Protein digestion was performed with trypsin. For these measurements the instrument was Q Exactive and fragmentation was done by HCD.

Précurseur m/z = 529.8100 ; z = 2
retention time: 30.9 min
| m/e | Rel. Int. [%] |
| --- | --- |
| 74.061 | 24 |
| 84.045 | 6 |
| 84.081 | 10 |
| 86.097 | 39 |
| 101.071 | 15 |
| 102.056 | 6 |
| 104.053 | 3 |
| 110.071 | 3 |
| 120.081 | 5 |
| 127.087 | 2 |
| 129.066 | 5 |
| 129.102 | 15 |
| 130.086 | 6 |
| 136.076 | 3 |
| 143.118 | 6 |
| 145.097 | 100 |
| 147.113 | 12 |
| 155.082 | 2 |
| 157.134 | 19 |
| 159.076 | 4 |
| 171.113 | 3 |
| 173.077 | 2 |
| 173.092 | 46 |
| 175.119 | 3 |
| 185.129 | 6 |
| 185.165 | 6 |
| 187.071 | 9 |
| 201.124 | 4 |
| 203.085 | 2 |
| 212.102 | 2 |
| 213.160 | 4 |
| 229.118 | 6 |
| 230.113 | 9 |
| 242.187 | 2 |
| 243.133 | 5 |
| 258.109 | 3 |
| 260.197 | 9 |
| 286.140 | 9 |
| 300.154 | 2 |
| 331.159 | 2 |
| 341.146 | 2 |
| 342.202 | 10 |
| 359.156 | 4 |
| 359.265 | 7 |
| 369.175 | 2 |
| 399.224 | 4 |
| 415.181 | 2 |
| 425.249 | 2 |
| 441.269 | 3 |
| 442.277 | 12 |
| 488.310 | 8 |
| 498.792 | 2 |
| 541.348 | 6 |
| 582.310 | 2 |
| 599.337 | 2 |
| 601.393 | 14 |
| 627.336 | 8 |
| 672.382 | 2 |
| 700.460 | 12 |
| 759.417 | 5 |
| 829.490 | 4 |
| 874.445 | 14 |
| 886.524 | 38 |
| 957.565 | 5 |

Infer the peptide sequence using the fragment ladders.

The neutral mass calculated from the precursor m/z 529.8100 and charge 2+ is 1057.605 Da.

From the C-terminus, the y series, with water plus one proton (19.018) as its origin:
y1 147.113: +128.095 = K
y2 260.197: +113.084 = L/I
y3 359.265: +99.068 = V
y4 488.310: +129.045 = E
y5 601.393: +113.083 = L/I
y6 700.460: +99.067 = V
y? 886.524: +186.064 = possibly W, or A + D, or E + G
y? 957.565: +71.041 = A
Gap between the last y ion and the whole peptide (MH+): 101.05 = T

b ions: N-terminus first, starting mass one proton (1.007):
b2 173.092: +172.085 = possibly A + T
b3 230.113: +57.021 = G
b4 359.156: +129.043 = E

The peptide that matches is TAGEVIEVLK, with a calculated mass of 1057.602 Da. The steps do not tell L from I, so the letters chosen there are not shown by the ladders.

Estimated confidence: confident, 99%
Fragment annotation:
a1+: 74.061
immonium E-H2O: 84.045
immonium K-NH3: 84.081
immonium L/I: 86.097
AG-CO internal: 101.071
immonium E: 102.056
AG internal: 129.066
y1-H2O+: 129.102
y1-NH3+: 130.086
a2+: 145.097
y1+: 147.113
b2-H2O+: 155.082
GE-CO internal: 159.076
b2+: 173.092
VI-CO internal: 185.165
GE internal: 187.071
EV-CO internal: 201.124
b3-H2O+: 212.102
VI internal: 213.160
EV internal: 229.118
b3+: 230.113
y2-H2O+: 242.187
IE internal: 243.133
AGE internal: 258.109
y2+: 260.197
GEV internal: 286.140
a4+: 331.159
b4-H2O+: 341.146
EVI internal: 342.202
b4+: 359.156
y3+: 359.265
GEVI internal: 399.224
VIEV internal: 441.269
y4+: 488.310
y5+: 601.393
y6+: 700.460
y8+: 886.524
y9+: 957.565